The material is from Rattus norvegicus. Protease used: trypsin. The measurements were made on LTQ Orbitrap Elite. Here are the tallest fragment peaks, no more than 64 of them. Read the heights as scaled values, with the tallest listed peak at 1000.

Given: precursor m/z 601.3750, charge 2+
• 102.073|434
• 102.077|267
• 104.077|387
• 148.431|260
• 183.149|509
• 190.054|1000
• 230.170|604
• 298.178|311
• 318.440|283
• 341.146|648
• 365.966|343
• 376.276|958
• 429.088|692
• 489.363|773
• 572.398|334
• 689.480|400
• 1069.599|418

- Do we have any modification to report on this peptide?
  Yes. To report: acetylation on the N-terminus, oxidation on M1 and a TMT 6/10/11-plex tag on K8.

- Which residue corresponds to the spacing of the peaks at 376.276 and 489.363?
  The step is 113.087; leucine or isoleucine (L/I) has residue mass 113.084 and matches it.

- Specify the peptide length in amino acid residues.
  Residues: 8.

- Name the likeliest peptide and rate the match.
  [Acetyl]-M[Oxidation]LPLSLLK[TMT6plex] - 0.99

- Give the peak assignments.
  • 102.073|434 n/a
• 102.077|267 n/a
• 104.077|387 n/a
• 148.431|260 n/a
• 183.149|509 n/a
• 190.054|1000 b1
• 230.170|604 cleaved tag
• 298.178|311 int PLS
• 318.440|283 n/a
• 341.146|648 n/a
• 365.966|343 n/a
• 376.276|958 y1
• 429.088|692 n/a
• 489.363|773 y2
• 572.398|334 n/a
• 689.480|400 y4
• 1069.599|418 n/a

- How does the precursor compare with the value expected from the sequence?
  That is an error of 0.0 ppm, since the calculated m/z is 601.3750.

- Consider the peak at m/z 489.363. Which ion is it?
  The identity of the m/z 489.363 peak is y2: the last 2 residues (LK), charge 1+.

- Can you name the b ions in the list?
  b1.